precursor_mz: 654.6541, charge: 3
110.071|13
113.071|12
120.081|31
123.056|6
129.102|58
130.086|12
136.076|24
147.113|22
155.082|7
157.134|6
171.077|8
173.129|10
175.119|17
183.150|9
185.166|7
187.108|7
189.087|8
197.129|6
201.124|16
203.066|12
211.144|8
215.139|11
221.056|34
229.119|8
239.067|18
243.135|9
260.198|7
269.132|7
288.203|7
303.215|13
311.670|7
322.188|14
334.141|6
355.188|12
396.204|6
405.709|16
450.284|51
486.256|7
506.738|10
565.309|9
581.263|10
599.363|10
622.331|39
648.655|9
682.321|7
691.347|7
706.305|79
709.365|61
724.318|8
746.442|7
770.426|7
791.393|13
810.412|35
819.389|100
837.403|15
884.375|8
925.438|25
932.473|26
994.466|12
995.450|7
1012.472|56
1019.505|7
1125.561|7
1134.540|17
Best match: TDLEKDIISDTSGDFRK with a sodium ion in place of a proton (+21.982 Da) (unlocalised)
Assignment confidence: fairly confident, 90%
Next best: none
Neutral mass: 1960.940 Da
Assignments: 120.081 -> F immonium; 129.102 -> y1-H2O; 130.086 -> y1-NH3; 147.113 -> y1; 171.077 -> int TS-H2O; 173.129 -> int IS-CO; 189.087 -> int TS; 201.124 -> int IS; 203.066 -> int SD; 215.139 -> int LE-CO; 221.056 -> b2-H2O; 229.119 -> int DI; 239.067 -> b2; 243.135 -> int LE; 303.215 -> y2; 311.670 -> y5²⁺; 334.141 -> b3-H2O; 355.188 -> y6²⁺; 405.709 -> y7²⁺; 450.284 -> y3; 486.256 -> int LEKD; 506.738 -> y9²⁺; 565.309 -> y4; 622.331 -> y5; 648.655 -> prec-H2O³⁺; 691.347 -> y6-H2O; 706.305 -> b6-H2O; 709.365 -> y6; 724.318 -> b6; 810.412 -> y7; 819.389 -> b7-H2O; 837.403 -> b7; 925.438 -> y8; 932.473 -> b8-H2O; 994.466 -> y9-H2O; 995.450 -> y9-NH3; 1012.472 -> y9; 1019.505 -> b9-H2O; 1125.561 -> y10; 1134.540 -> b10-H2O

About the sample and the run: This one is from Homo sapiens. Sample details: material: integrin adhesion complexes from keratinocytes; time: 72 h culture; extract: DTBP-crosslinked integrin adhesion complex isolation, in-gel trypsin digestion. Digestion of the proteins employed trypsin. Mass spectrometer: Q Exactive HF.